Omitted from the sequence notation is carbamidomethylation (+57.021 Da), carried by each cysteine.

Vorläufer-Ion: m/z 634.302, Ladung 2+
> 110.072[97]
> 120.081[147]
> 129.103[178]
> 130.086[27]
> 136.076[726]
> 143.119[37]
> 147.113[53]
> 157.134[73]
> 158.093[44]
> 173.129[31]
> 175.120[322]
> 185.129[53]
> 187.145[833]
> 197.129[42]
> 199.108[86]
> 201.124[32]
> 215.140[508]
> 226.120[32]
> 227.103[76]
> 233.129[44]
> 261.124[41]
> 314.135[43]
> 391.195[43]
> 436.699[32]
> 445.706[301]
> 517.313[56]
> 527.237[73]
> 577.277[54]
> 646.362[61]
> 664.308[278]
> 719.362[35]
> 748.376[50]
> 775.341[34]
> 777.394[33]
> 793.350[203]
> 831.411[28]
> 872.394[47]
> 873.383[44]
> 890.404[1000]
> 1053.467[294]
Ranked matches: {"TLYPESWTDR": "99%"}
Modified residues: none
Chemical formula: C57H82N14O19
Calculated mass: 1266.5881 Da
Cleavages seen: 7 of 9
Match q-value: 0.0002
Protein: Netrin-4 (NTN4, Q9HB63)
Protein positions: 565-574
Protein's organism: Homo sapiens
Neutral mass: 1266.589 Da
Residues the ladder does not order: T1-L2, T8-D9
Explained peaks:
| m/z | ion |
|---|---|
| 136.076 | imm Y |
| 158.093 | y1-NH3 |
| 175.120 | y1 |
| 187.145 | a2 |
| 197.129 | b2-H2O |
| 199.108 | internal PE-CO |
| 215.140 | b2 |
| 227.103 | internal PE |
| 233.129 | internal YP-CO |
| 261.124 | internal YP |
| 314.135 | internal PES |
| 391.195 | y3 |
| 436.699 | y7-H2O^2 |
| 445.706 | y7^2 |
| 527.237 | y8^2 |
| 577.277 | y4 |
| 664.308 | y5 |
| 775.341 | y6-H2O |
| 793.350 | y6 |
| 872.394 | y7-H2O |
| 873.383 | y7-NH3 |
| 890.404 | y7 |
| 1053.467 | y8 |

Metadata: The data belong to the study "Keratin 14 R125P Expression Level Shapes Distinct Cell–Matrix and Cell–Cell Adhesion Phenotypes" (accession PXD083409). The sample was prepared from Homo sapiens. The sample: material: integrin adhesion complexes from keratinocytes; time: 72 h culture; extract: DTBP-crosslinked integrin adhesion complex isolation, in-gel trypsin digestion. Proteolytic enzyme: trypsin. Instrument used: Q Exactive HF.